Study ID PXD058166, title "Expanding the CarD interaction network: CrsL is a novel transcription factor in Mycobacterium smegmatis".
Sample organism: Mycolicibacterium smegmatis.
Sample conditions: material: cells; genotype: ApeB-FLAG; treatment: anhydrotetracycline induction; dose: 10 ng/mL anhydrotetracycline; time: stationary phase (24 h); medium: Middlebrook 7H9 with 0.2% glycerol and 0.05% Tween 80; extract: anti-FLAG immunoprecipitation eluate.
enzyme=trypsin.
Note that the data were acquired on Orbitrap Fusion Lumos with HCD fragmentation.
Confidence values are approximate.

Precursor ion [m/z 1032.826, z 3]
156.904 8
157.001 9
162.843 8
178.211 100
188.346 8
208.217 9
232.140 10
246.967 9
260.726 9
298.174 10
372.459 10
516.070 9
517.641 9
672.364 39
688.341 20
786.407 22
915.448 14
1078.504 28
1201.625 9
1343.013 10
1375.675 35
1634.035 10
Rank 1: YGQGVGNYLATGTYFEPSLYENPTIEGR, 0.60
Matched peaks:
- y2, 232.140
- y6, 672.364
- y7, 786.407
- y8, 915.448
- y9, 1078.504
- y12, 1375.675
- y12(2+), 688.341
- int(PSL), 298.174